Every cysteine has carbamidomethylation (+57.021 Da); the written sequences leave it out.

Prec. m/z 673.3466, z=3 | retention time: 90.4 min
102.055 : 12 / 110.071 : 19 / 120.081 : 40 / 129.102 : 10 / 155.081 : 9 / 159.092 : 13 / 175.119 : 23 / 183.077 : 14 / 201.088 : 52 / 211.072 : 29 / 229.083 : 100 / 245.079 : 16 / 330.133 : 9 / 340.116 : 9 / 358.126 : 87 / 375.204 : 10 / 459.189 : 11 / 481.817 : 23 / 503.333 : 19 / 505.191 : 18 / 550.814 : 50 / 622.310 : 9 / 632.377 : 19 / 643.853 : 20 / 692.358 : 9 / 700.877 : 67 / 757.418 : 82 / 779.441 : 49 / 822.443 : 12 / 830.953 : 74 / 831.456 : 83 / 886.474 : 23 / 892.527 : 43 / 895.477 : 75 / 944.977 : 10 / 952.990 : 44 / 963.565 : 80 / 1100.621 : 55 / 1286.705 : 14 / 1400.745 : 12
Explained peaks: E immonium (102.06); H immonium (110.07); F immonium (120.08); W immonium (159.09); y1 (175.12); a2 (201.09); b2-18 (211.07); b2 (229.08); internal DE (245.08); a3 (330.13); b3-18 (340.12); b3 (358.13); internal FLN (375.20); y4 (503.33); b4 (505.19); y9(2+) (550.81); y5 (632.38); y10(2+) (643.85); y11-17(2+) (692.36); y11(2+) (700.88); y12(2+) (757.42); y6 (779.44); y13-17(2+) (822.44); y13(2+) (830.95); y13(2+) iso1 (831.46); y14-18(2+) (886.47); y7 (892.53); y14(2+) (895.48); y15(2+) (952.99); y8 (963.57); y9 (1100.62); y10 (1286.71); y11 (1400.75)
Proposed sequence: (ac)-ADEFLNWHALFESIKR (confidence 0.99)
Modifications: acetylation on the N-terminus
Theoretical neutral mass: 2017.0058 Da
Precursor mass error: +6.0 ppm
Explained intensity: 94%
Residues whose order the peaks leave open: S13-K15

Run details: Sample from Homo sapiens. Proteolytic enzyme: trypsin. Fragmentation technique: HCD.